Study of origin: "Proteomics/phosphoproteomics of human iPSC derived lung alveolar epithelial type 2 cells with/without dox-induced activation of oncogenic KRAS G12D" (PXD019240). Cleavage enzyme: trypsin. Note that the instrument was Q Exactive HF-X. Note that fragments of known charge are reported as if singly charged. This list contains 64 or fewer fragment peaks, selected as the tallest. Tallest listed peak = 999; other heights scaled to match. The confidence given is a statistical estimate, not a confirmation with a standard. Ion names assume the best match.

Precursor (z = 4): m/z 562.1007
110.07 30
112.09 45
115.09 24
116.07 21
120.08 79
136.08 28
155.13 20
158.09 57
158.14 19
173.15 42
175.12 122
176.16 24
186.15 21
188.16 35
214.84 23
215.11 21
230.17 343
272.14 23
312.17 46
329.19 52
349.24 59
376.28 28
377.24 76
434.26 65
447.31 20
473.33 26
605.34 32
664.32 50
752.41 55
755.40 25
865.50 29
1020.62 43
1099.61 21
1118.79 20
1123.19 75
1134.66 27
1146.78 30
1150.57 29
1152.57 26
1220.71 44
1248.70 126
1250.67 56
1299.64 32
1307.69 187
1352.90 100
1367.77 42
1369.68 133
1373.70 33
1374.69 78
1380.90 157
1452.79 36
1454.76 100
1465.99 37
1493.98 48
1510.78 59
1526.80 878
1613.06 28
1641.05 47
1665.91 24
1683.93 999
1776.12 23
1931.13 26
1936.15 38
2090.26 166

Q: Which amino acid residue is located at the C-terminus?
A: That is arginine (R).

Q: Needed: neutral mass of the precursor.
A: Neutral mass = 4 × (m/z − 1.00728) = 2244.374 Da.

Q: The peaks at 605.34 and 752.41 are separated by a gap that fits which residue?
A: A difference of 147.07 is observed; it matches phenylalanine (F), residue mass 147.07.

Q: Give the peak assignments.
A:
ion	m/z
immonium H	110.07
immonium R-NH3	112.09
immonium F	120.08
immonium Y	136.08
y1-NH3	158.09
y1	175.12
y2-NH3	215.11
cleaved tag	230.17
y3-NH3	312.17
y3	329.19
y5	605.34
y6	752.41
y7	865.50
y9	1099.61
a4	1118.79
precursor²⁺	1123.19
b4	1146.78
a6	1352.90
b6	1380.90
a7	1465.99
b7	1493.98
a8	1613.06
b8	1641.05

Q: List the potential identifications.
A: [TMT6plex]-TK[TMT6plex]TK[TMT6plex]PHLFYIPGR
Estimated confidence: 99%

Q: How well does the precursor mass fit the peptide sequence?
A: The calculated value is m/z 562.1002, and the resulting error is +1.0 ppm.